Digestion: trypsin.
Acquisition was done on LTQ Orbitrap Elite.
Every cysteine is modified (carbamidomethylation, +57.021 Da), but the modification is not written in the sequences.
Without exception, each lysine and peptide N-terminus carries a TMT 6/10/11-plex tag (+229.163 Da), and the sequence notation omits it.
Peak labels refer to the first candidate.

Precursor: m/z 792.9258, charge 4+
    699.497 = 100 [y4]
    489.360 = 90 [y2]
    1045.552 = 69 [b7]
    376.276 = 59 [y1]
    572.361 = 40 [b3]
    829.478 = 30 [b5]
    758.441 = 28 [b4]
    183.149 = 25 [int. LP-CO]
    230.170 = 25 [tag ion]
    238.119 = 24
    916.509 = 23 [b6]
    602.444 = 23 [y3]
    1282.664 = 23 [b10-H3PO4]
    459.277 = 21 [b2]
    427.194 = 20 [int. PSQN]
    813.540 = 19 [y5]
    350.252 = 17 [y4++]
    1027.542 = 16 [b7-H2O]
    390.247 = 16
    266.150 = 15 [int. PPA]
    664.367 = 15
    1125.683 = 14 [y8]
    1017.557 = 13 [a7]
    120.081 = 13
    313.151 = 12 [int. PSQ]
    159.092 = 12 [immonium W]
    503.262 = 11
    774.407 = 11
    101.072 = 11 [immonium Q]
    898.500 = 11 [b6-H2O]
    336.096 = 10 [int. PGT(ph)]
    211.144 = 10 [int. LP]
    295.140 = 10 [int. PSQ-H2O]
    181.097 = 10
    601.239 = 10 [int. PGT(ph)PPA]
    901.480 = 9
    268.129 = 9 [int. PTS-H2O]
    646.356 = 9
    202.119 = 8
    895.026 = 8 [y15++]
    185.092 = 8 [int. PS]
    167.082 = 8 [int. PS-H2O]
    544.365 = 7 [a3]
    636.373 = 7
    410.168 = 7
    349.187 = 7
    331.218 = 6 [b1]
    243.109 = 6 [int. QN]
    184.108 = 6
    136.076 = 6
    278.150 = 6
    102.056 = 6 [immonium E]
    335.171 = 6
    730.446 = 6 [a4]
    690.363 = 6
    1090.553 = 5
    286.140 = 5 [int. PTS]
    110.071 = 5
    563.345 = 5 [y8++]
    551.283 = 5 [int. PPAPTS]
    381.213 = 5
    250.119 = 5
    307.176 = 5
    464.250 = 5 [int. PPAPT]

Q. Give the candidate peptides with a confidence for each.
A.
#1 TQLWASEPGT(ph)PPAPTSLPSQNPILK - 99%

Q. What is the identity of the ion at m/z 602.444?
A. m/z 602.444 = y3; the last 3 residues (ILK), charge 1+.